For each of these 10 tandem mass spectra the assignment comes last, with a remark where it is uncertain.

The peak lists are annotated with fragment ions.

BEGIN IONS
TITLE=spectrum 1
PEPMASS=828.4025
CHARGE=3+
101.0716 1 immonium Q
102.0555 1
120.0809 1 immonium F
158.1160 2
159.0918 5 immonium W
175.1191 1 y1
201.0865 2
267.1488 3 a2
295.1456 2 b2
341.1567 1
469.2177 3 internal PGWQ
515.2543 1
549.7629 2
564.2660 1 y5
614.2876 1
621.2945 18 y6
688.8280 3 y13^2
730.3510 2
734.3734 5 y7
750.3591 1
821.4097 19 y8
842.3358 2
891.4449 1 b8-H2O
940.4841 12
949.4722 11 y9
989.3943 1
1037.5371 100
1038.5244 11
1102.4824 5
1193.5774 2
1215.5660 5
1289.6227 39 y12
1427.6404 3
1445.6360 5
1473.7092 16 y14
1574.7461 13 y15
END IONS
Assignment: FFAQSQSLTPSPGWQSLGSSQSR
Confidence in the match: 99%
Modifications: none | Monoisotopic mass: 2482.1877 Da

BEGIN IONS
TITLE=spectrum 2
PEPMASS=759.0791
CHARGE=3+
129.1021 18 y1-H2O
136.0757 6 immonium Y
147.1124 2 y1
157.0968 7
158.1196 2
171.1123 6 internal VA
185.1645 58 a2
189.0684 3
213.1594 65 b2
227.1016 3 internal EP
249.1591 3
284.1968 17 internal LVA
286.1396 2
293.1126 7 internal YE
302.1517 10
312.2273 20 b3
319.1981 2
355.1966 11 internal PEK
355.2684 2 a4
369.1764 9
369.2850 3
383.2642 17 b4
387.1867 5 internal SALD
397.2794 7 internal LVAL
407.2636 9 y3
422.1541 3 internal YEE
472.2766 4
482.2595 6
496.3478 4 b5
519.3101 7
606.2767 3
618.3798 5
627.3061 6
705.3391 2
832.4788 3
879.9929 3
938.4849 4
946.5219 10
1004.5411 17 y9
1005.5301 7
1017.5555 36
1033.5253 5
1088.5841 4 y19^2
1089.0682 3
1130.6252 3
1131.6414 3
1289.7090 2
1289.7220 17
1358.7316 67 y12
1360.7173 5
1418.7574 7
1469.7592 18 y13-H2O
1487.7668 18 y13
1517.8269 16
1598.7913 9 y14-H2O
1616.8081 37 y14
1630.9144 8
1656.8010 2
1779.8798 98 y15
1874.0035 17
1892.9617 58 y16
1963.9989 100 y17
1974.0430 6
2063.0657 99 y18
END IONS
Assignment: VLVALYEEPEKPNSALDFLK
Confidence in the match: 99%
Modifications: none | Monoisotopic mass: 2274.2148 Da

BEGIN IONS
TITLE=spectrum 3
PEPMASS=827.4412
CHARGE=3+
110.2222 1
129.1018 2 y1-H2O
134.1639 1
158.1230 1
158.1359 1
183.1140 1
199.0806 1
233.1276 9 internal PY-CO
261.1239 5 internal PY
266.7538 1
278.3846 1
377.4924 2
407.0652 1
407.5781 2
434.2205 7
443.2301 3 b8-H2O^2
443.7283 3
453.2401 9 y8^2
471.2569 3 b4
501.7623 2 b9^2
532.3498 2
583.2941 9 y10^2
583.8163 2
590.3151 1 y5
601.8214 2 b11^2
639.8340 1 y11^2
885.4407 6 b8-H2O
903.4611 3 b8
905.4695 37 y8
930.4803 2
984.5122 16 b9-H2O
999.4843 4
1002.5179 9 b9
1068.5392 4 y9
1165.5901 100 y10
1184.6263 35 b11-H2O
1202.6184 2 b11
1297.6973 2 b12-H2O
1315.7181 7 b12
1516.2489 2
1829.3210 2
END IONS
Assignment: KNVEPFTSVLSLPYPFASEINK
Confidence in the match: 90%
Modifications: none | Monoisotopic mass: 2479.2999 Da

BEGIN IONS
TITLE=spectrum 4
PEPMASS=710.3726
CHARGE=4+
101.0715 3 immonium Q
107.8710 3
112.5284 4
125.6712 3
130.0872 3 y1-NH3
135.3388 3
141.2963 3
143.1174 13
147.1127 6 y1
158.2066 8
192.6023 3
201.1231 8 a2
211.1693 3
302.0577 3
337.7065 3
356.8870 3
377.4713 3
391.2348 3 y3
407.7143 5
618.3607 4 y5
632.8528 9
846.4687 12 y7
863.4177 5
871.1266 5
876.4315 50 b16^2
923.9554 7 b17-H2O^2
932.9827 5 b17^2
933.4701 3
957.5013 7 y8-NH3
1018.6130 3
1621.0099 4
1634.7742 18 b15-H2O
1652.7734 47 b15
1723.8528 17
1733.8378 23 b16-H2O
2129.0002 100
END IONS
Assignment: EVADEVTRPRPSGEEVLQDIQVMLK
Confidence in the match: 90%
Modifications: none | Monoisotopic mass: 2837.4593 Da

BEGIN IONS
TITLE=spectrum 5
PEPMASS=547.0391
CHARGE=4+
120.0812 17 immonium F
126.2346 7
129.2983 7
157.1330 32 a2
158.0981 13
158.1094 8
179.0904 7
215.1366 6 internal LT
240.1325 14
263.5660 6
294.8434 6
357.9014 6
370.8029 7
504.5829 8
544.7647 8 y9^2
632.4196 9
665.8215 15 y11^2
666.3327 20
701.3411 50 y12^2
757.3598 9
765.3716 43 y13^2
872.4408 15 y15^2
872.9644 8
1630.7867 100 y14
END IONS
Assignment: LAGSLLTQALESHAEGFRER
Confidence in the match: 90%
Modifications: none | Monoisotopic mass: 2184.1287 Da

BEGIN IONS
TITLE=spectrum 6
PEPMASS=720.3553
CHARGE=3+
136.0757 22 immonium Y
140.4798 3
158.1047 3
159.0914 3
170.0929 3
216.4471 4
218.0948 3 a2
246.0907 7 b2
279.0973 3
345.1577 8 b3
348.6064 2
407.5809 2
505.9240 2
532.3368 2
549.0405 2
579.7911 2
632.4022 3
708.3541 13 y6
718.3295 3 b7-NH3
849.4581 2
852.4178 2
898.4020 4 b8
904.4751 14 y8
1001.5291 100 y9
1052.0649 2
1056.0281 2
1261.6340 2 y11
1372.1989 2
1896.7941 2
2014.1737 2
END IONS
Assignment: NMVIGGYYPYPPVPETFSK
Confidence in the match: 90%
Modifications: none | Monoisotopic mass: 2158.0445 Da

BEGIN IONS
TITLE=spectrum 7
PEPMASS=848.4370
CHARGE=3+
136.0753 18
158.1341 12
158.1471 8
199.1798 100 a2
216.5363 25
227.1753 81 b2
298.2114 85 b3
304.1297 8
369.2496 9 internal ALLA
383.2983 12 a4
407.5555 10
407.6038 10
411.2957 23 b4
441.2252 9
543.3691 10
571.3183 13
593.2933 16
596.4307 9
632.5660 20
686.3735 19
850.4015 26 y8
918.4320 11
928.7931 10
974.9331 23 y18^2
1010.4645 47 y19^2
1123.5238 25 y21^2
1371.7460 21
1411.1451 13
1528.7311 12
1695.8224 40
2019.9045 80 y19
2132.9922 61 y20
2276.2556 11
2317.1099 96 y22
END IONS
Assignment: LIALLANGEFHSGEQLGETLGMSR
Confidence in the match: 90%
Modifications: none | Monoisotopic mass: 2542.2850 Da

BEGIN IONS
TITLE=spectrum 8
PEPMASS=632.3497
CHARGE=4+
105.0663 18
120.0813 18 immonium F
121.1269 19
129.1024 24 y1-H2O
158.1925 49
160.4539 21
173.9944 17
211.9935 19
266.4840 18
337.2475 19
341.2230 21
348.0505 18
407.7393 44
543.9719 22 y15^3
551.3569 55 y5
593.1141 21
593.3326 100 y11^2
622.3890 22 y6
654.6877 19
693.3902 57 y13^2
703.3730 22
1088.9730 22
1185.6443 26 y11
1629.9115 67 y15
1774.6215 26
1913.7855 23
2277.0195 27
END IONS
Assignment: LPPQIFNSPFSLPSEHLAPPPLK
Confidence in the match: 60%
Lower-ranked matches: something else, probability 40%

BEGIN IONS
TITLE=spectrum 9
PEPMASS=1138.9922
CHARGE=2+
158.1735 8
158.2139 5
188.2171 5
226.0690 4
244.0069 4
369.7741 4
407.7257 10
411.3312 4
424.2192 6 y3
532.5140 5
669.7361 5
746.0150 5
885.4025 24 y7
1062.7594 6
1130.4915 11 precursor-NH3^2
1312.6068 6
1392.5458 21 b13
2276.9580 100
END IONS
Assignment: KMDIDDGTSAWGDPNSYNYK
Confidence in the match: 60%
Lower-ranked matches: something else, probability 40%

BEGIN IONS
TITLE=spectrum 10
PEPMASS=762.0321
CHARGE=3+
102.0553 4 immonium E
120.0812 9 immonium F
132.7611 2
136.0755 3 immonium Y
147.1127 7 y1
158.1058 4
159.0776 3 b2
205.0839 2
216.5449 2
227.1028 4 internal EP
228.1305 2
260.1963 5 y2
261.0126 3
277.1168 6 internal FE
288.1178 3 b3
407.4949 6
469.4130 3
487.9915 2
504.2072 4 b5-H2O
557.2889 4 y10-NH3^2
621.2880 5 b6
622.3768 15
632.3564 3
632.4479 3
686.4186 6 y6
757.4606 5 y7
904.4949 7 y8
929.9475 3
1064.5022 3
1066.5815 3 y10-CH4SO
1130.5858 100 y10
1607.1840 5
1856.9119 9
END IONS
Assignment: TGEAYVQFEEPEM[Oxidation]ANQALLK
Confidence in the match: 90%
Modifications: oxidation on M13 | Monoisotopic mass: 2283.0729 Da

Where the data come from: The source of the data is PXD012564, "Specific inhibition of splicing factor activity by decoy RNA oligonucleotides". Species: Homo sapiens. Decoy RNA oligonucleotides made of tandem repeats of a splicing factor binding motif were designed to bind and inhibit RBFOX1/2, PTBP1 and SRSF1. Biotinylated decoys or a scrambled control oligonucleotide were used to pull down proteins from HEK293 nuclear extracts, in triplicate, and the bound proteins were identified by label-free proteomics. Proteins were proteolysed with trypsin. Which instrument? Q Exactive. The peak lists were processed by MaxQuant, which moves fragments of known charge to their 1+ m/z.